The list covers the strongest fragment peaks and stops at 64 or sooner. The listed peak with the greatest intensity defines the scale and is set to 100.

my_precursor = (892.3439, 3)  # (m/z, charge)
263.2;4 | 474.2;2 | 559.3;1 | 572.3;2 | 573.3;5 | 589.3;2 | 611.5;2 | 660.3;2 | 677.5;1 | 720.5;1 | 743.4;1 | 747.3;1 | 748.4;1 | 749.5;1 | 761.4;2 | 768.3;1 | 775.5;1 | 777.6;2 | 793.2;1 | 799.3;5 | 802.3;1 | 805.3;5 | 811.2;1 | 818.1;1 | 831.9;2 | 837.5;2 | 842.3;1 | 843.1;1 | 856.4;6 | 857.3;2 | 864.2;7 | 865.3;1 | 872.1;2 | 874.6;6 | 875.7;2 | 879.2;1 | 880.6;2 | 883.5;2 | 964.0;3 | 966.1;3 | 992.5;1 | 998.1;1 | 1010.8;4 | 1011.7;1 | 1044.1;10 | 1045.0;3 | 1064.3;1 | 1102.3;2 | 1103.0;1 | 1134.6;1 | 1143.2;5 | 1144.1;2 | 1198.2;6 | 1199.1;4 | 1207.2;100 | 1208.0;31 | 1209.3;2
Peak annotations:
263.2 → y2 +PF
589.3 → y5 +PTQ
864.2 → y7 +DC[+57.0215]
964.0 → b16^2+
1044.1 → b17^2+ +C[+57.0215]
1143.2 → b19^2+ +PT
1207.2 → b20^2+ +Q
1198.2 → b20-H2O^2+
865.3 → y7 M+1
Peptide: LC[+57.0215]DRDNDC[+57.0215]GDMSDEKDC[+57.0215]PTQPF
Confidence in the match: very strong
Not ruled out: nothing close
Chemical formula: C104H159N31O44S4 | Mass error: +2.2 ppm | Intensity explained: 52% | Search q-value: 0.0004 | Neutral mass: 2674.010 Da | Residues whose order the peaks leave open: L1-K15, P18-T19, P21-F22

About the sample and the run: The sample was prepared from Homo sapiens. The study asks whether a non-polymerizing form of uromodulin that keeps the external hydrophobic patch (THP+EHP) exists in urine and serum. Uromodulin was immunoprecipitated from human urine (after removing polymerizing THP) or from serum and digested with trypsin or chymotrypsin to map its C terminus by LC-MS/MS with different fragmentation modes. Recorded for this sample: method: Orbitrap Fusion Lumos, chymotrypsin digest, CID. Proteins were subjected to digestion with chymotrypsin. Fragmentation method: CID. The fragment scans are low resolution (about ±0.5 m/z).